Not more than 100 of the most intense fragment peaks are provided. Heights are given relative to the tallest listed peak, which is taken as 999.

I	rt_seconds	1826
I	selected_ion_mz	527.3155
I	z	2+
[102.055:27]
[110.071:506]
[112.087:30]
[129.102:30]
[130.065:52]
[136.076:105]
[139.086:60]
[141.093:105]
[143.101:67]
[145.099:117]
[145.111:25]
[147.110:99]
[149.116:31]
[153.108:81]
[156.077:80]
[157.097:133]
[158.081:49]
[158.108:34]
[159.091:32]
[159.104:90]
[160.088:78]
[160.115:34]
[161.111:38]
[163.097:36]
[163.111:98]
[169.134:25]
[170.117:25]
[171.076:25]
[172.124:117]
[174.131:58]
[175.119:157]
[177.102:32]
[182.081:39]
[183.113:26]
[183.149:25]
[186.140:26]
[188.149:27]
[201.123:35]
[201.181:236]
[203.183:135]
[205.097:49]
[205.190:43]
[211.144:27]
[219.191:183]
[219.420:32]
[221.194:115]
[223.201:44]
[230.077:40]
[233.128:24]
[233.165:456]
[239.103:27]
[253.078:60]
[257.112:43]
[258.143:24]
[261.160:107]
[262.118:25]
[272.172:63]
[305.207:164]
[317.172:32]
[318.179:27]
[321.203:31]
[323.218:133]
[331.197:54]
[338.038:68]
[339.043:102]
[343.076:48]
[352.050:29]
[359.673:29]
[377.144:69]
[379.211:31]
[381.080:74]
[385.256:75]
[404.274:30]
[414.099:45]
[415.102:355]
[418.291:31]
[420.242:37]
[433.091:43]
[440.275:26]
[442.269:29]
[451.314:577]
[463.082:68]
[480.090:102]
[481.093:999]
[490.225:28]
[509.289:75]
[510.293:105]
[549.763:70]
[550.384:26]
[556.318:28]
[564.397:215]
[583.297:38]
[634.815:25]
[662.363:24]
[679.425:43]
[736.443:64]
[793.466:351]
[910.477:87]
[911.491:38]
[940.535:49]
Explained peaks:
int. GGD 230.077
a2 233.165
b2 261.160
int. FGG 262.118
b3 318.179
int. FGGD 377.144
y1 451.314
b5 490.225
y2 564.397
y3 679.425
y4 736.443
y5 793.466
y6 940.535
Best match: IFGGDIK(itraq8) 99%
Mods: an iTRAQ 8-plex tag on K7 | Theoretical neutral mass: 1052.6173 Da | Mass error: -0.8 ppm | Backbone bonds with an ion: 6 of 6 | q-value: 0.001

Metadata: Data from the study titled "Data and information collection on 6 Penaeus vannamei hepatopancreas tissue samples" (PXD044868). In terms of species, the sample is from Penaeus vannamei. Digestion was done with trypsin. Measurements were performed with Q Exactive HF as the instrument.